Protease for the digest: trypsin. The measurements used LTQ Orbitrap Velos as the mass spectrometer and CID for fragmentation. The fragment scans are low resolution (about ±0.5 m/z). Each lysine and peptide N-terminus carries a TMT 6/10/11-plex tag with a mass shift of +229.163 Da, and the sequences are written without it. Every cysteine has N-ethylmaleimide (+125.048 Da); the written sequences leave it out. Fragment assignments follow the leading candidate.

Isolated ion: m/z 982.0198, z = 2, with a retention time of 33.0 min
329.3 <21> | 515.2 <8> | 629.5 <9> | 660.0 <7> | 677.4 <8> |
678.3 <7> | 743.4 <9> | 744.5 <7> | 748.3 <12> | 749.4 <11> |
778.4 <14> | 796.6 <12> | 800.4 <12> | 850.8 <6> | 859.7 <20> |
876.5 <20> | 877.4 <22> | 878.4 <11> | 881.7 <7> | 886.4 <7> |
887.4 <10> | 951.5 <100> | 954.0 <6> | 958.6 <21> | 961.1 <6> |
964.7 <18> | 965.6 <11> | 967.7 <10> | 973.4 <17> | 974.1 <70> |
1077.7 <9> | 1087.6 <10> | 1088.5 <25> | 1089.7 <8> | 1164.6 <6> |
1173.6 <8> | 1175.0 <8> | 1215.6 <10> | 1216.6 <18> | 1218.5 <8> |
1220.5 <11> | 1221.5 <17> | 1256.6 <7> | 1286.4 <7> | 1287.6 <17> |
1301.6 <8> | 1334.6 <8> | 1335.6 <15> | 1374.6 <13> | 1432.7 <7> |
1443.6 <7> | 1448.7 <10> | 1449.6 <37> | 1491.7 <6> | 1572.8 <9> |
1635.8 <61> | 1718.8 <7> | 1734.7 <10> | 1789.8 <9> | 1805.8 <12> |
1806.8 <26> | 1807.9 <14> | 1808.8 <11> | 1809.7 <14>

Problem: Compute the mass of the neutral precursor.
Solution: The expression (m/z − 1.00728) × 2 evaluates to 1962.025 Da.

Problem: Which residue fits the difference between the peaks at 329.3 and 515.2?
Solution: The residue matching the gap of 185.9 is tryptophan (W), residue mass 186.1.

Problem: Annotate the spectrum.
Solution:
y6	677.4
y7 +A	748.3
y8 +Q	876.5
y12	1220.5
y13 +N	1334.6
y14 +N	1448.7
b1 +V	329.3
b2 +W	515.2
b3 +N	629.5
b4 +N	743.4
b5 +G	800.4
b6 +S	887.4
b8 +SL	1087.6
b9 +Q	1215.6
b10 +A	1286.4
b12-17	1443.6
a12	1432.7

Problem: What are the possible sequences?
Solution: VWNNGSSLQASSQLSR, almost certain

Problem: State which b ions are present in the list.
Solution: b1, b2, b3, b4, b5, b6, b8, b9 and b10.

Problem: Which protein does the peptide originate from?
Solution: Transcriptional repressor p66 alpha (Gatad2a, Q8CHY6), residues 514 to 529.

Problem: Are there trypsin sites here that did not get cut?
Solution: Zero.

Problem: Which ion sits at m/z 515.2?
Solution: It is b2 at m/z 515.2: the first 2 residues (VW), charge 1+.